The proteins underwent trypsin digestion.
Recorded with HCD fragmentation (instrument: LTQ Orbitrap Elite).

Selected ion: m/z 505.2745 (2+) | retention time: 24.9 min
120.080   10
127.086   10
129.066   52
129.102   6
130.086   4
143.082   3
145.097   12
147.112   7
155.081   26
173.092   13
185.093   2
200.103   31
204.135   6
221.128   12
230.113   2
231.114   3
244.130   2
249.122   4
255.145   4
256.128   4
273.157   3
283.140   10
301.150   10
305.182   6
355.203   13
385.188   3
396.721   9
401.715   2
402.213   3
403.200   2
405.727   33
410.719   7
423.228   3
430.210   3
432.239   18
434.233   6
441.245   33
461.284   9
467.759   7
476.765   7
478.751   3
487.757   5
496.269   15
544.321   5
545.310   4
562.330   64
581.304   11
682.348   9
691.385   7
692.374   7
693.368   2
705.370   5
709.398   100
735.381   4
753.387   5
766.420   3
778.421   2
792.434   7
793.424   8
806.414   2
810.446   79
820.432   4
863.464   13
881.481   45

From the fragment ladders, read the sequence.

With a charge of 2+, the precursor at m/z 505.2745 amounts to 1008.534 Da as a neutral molecule.

Here is the y series, read from the C-terminus and starting from water plus a proton (19.018):
y1 147.112: +128.094 = K
y2 204.135: +57.023 = G
y3 305.182: +101.047 = T
y4 461.284: +156.102 = R
y5 562.330: +101.046 = T
y6 709.398: +147.068 = F
y7 810.446: +101.048 = T
y8 881.481: +71.035 = A
MH+ exceeds the last y ion by 128.06, corresponding to a gap, perhaps Q, or A + G

b series from the N-terminal end, starting value H+ (1.007):
b? 129.066: +128.059 = a gap, perhaps Q, or A + G
b? 200.103: +71.037 = A
b? 301.150: +101.047 = T
b? 705.370: +404.220 = residues not identified by this step
b? 806.414: +101.044 = T
Beyond the last b ion, up to the whole peptide (MH+, less water): 185.12 = a gap, perhaps G + K

From these steps alone: [128.059]ATFTRTGK.

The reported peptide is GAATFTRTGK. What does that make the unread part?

128.059: GA, 128.059 by calculation
Whole peptide: calculated 1008.535 Da, measured 1008.534.

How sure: confident, 99%
Fragment assignments:
120.080: immonium F
129.066: b2
129.102: y1-18
130.086: y1-17
143.082: int. AA
145.097: int. AT-28
147.112: y1
155.081: int. AT-18
173.092: int. AT
200.103: b3
204.135: y2
221.128: int. TF-28
231.114: int. TF-18
244.130: int. AAT
249.122: int. TF
273.157: y5-17(2+)
283.140: b4-18
301.150: b4
305.182: y3
355.203: y6(2+)
396.721: y7-18(2+)
405.727: y7(2+)
430.210: b5-18
432.239: y8-18(2+)
441.245: y8(2+)
461.284: y4
467.759: y9-18(2+)
476.765: y9(2+)
496.269: precursor-18(2+)
544.321: y5-18
562.330: y5
691.385: y6-18
692.374: y6-17
705.370: b7
709.398: y6
778.421: a8
792.434: y7-18
793.424: y7-17
806.414: b8
810.446: y7
881.481: y8